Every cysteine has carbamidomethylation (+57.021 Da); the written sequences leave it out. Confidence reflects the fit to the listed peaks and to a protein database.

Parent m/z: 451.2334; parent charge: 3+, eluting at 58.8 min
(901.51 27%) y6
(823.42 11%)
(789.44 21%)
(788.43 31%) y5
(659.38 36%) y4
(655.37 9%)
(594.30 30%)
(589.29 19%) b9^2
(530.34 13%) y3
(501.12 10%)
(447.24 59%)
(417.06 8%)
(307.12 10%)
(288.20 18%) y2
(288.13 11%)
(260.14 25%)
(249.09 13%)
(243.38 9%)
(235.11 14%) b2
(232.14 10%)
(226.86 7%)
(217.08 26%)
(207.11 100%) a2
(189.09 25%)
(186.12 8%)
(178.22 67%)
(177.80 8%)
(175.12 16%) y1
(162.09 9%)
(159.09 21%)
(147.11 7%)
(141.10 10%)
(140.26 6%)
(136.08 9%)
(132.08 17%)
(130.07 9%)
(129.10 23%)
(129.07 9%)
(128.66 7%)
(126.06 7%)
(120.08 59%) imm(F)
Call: SFSELEEK[GG]IR
Confidence: secure
Chemical formula: C58H94N16O21
Calculated monoisotopic mass: 1350.6779 Da
Share of listed intensity explained: 40%
Cleavages seen: 7 of 9
From protein: Serine/threonine-protein kinase ULK3 (ULK3, Q6PHR2)
Protein positions: 217-226
Taxon: Homo sapiens
Stretches of unproven order: S1-F2, S3-E4

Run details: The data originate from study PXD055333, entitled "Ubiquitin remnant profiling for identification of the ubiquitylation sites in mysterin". Source species: Homo sapiens. Recorded for this sample: strain: HEK293T; material: cells; genotype: mysterin ATPase mutant (K2426A/K2775A) overexpression; extract: K-ε-GG ubiquitin remnant peptide enrichment. Protein digestion was performed with trypsin. The measurements used Orbitrap Fusion Lumos as the mass spectrometer and HCD for fragmentation.